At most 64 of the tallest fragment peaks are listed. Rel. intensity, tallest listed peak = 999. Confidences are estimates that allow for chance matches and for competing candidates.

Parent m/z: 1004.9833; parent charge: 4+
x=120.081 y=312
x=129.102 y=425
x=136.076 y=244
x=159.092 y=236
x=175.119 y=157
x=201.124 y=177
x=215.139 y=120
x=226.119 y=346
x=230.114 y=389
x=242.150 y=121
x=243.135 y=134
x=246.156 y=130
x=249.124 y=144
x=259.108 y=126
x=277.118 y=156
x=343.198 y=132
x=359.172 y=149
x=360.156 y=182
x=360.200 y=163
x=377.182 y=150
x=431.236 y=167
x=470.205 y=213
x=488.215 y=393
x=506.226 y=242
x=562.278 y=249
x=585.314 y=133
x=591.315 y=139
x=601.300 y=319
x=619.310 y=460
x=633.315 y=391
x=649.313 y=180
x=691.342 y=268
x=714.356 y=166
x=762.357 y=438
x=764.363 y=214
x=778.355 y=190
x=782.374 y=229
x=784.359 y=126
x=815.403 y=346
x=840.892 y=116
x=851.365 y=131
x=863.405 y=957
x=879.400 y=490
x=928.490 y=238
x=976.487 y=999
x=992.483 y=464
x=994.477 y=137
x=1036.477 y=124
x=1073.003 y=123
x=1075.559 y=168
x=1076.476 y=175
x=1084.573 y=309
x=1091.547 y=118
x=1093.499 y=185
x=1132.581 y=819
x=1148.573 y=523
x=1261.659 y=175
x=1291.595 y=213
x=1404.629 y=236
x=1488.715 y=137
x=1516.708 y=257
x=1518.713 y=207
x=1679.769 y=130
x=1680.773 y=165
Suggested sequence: EFTQIYPQPSW[Oxidation]VEHDPTEIWGSQLGVITEAMANAR [possible]; else EFTQIYPQPSWVEHDPTEIW[Oxidation]GSQLGVITEAMANAR [unlikely]; else EFTQIYPQPSWVEHDPTEIWGSQLGVITEAM[Oxidation]ANAR [unlikely]
The site of the modification is ambiguous.
Labelled peaks (best match):
175.119: y1
246.156: y2
360.200: y3
431.236: y4
562.278: y5
633.315: y6
762.357: y7
863.405: y8
976.487: y9
1075.559: y10
1132.581: y11
277.118: b2
506.226: b4
619.310: b5
782.374: b6
1036.477: b17^2
259.108: b2-H2O
360.156: b3-H2O
488.215: b4-H2O
601.300: b5-H2O
764.363: b6-H2O
249.124: a2
591.315: a5
215.139: IT internal
226.119: PQ internal
230.114: TQ internal
242.150: QI internal
243.135: EI internal
343.198: TQI internal
359.172: FTQ-H2O internal
377.182: FTQ internal
120.081: Imm-F
136.076: Imm-Y
159.092: Imm-W

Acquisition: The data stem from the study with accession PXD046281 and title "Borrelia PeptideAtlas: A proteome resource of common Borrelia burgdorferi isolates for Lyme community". Species of origin: Borreliella burgdorferi.